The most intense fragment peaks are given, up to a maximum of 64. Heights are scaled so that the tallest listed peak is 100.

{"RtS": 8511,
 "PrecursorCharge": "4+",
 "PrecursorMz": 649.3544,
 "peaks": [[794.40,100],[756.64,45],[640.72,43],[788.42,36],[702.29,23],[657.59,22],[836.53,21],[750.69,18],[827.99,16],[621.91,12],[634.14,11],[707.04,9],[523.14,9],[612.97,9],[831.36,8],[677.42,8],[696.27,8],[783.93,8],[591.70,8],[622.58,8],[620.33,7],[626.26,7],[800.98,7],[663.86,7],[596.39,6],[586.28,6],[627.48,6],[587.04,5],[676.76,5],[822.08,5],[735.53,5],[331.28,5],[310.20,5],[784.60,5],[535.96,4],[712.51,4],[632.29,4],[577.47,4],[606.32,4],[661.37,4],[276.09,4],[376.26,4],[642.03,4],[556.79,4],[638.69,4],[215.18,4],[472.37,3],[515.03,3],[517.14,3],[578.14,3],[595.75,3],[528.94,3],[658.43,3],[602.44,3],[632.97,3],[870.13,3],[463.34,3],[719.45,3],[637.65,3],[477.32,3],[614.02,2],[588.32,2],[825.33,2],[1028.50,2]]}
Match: LTLYDIAHTPGVAADLSHIETK[TMT6plex] [secure]
Modifications: a TMT 6/10/11-plex tag on K22; Precursor error: -2.7 ppm; Share of listed intensity explained: 47%; Backbone bonds with an ion: 11 of 21; From protein: Malate dehydrogenase, mitochondrial (MDH2, P40926); Species: Homo sapiens; Neutral mass: 2593.388 Da; Order not fixed by the main ion series: Y4-T9, G11-V12, D15-S17, H18-E20
Marked peaks:
- y(20)+++, 794.40
- y(19)+++, 756.64
- y(18)+++ or y(4)-NH3+, 702.29
- y(10)++, 657.59
- y(21)+++, 827.99
- y(9)++, 621.91
- y(11)++ or b(20)+++, 707.04
- y(13)+++, 523.14
- y(18)-H2O+++, 696.27
- y(13)++, 783.93
- y(12)++, 735.53
- b(3)-H2O+, 310.20
- b(14)++, 712.51
- y(1)+, 376.26
- b(2)+, 215.18
- b(17)++, 870.13
- y(2)+, 477.32
- b(9)+, 1028.50

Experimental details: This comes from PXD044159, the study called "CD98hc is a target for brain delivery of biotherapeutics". Taxonomy: Homo sapiens. The protease here was trypsin. Tandem mass spectra were obtained on Orbitrap Fusion by means of CID fragmentation. Fragments were measured at unit resolution, so match them within 0.5 m/z.